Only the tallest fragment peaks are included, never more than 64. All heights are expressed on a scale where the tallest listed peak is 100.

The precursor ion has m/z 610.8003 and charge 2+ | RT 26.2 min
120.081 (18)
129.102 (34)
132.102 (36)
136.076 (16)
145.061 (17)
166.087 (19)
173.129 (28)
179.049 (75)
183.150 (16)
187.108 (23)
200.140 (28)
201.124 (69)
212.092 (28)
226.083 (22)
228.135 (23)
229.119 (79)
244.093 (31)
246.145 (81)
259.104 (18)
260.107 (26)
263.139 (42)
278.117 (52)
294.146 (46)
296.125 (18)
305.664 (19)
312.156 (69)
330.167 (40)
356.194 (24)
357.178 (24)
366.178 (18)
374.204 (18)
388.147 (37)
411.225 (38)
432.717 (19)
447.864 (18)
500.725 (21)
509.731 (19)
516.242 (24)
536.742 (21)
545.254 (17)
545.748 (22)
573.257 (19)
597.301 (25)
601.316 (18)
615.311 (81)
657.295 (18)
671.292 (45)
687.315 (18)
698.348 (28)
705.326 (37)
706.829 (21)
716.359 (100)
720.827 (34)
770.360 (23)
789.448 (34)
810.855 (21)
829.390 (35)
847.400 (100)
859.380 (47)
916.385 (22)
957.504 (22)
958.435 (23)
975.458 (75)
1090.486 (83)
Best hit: SGNEKVTMQNL, 0.99
Molecular formula: C49H85N15O19S; Precursor error: -0.5 ppm; Backbone bonds with an ion: 9 of 10; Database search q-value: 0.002; Order taken from the database: S1-G2
Peak identities: 132.102: y_1 | 145.061: b_2 | 228.135: y_2-18 | 229.119: y_2-17 | 246.145: y_2 | 259.104: b_3 | 356.194: y_3-18 | 357.178: y_3-17 | 374.204: y_3 | 388.147: b_4 | 516.242: b_5 | 536.742: b_10-17^2 | 545.254: b_10^2 | 597.301: b_6-18 | 615.311: b_6 | 698.348: b_7-18 | 716.359: b_7 | 829.390: b_8-18 | 847.400: b_8 | 958.435: b_9-17 | 975.458: b_9

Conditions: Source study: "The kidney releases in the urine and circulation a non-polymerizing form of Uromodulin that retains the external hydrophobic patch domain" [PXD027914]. The analysed material came from Homo sapiens. Recorded for this sample: method: Orbitrap Fusion Lumos, chymotrypsin digest, EThcD. Enzymatic digestion was performed using chymotrypsin. Acquired with HCD fragmentation.